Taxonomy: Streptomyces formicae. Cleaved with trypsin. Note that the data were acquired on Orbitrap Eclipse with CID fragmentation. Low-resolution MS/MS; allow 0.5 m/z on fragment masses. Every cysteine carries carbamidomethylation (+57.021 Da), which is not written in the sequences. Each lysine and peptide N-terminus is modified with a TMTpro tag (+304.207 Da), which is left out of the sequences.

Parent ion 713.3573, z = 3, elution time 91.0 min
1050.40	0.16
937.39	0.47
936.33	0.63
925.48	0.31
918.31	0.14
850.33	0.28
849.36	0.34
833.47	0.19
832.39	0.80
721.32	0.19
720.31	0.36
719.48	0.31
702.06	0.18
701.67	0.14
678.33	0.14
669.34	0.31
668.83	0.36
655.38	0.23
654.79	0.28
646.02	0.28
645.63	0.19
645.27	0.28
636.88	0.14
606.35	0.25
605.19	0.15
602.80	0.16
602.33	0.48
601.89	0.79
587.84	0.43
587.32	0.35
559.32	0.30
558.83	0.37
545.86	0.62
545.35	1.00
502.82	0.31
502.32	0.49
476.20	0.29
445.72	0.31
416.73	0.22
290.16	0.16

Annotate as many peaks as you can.
y_2 (290.16) | y_3 (476.20) | y_4 (605.19) | y_5 (720.31) | y_6 (849.36) | y_7 (936.33) | b_3 (606.35) | b_4 (719.48) | b_7 2+ (545.35) | b_8 2+ (601.89) | b_9 2+ (645.63) | y_7-H2O (918.31) | b_12 2+ or b_5 (832.39) | y_5 13C (721.32) | y_7 13C (937.39)

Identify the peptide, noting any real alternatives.
* SDVLLQELSEDEWDR | 99%